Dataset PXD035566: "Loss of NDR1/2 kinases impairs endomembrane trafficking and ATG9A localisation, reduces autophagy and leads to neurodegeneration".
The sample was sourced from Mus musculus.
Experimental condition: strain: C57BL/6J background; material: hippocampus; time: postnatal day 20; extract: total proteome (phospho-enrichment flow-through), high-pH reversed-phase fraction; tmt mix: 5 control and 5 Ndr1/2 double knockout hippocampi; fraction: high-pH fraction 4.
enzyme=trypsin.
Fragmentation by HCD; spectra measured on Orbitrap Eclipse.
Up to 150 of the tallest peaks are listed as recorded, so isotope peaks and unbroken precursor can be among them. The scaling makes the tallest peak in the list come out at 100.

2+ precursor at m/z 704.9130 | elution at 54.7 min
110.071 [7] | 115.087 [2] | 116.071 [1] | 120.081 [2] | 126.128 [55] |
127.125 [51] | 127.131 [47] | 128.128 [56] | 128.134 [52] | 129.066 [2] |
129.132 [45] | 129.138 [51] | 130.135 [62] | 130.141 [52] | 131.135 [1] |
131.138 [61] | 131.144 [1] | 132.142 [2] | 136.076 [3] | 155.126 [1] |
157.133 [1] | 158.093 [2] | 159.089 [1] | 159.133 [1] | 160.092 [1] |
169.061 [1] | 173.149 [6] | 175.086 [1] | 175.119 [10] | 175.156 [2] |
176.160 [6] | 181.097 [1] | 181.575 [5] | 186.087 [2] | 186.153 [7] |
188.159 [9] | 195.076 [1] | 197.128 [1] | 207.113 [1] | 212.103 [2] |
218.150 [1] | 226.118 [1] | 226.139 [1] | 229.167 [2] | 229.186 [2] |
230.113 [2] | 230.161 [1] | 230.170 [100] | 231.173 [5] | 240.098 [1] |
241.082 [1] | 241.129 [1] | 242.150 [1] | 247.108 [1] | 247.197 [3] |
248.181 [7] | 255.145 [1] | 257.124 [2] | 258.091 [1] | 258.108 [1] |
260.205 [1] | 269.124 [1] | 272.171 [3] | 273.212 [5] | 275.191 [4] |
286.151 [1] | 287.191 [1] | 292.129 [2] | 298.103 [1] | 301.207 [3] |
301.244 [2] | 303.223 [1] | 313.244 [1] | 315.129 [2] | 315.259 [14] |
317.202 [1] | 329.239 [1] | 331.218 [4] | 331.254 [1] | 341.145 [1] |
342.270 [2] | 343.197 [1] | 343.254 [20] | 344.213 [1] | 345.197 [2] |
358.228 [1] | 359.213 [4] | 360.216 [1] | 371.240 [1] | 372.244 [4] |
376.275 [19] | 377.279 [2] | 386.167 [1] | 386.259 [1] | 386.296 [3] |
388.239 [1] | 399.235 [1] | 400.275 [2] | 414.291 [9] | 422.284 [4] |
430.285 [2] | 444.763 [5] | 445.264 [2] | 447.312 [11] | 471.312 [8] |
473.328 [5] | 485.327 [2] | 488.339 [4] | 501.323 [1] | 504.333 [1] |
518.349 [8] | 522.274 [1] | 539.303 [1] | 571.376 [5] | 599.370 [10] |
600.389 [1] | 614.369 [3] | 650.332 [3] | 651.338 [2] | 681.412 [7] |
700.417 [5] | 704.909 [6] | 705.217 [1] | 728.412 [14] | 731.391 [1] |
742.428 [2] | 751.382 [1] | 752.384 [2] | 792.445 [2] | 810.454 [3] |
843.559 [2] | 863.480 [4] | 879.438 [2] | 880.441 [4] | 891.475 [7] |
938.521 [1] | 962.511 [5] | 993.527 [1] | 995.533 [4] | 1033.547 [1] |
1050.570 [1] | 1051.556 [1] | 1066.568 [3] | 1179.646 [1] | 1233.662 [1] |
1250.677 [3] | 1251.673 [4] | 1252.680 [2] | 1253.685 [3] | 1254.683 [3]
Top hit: [TMT6plex]-LAGQEYAAK[TMT6plex] 99%
Mods: a TMT 6/10/11-plex tag on the N-terminus and a TMT 6/10/11-plex tag on K9
Formula: C58[13C]8H107N13[15N]2O18
Error: -0.9 ppm
Bonds covered: 8 of 8
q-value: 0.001
Taxon: Mus musculus
Observed mass: 1407.811 Da
Stretches of unproven order: none
Peak identities:
- reporter, 126.13
- reporter, 127.13
- reporter, 127.13
- reporter, 128.13
- reporter, 128.13
- reporter, 129.13
- reporter, 129.14
- reporter, 130.14
- reporter, 130.14
- reporter, 131.14
- reporter, 131.14
- reporter, 131.14
- reporter M+1, 132.14
- imm. Y, 136.08
- intact tag, 230.17
- intact tag M+1, 231.17
- int AGQ, 257.12
- int GQE, 315.13
- a1, 315.26
- b1, 343.25
- y1, 376.28
- y1 M+1, 377.28
- int AGQE, 386.17
- a2, 386.30
- b2, 414.29
- y2-17, 430.29
- y2, 447.31
- b3, 471.31
- y3-17, 501.32
- y3, 518.35
- a4, 571.38
- b4, 599.37
- y4, 681.41
- a5, 700.42
- precursor^2, 704.91
- b5, 728.41
- y5-18, 792.45
- y5, 810.45
- a6, 863.48
- b6, 891.48
- y6, 938.52
- b7, 962.51
- y7, 995.53
- b8, 1033.55
- y8, 1066.57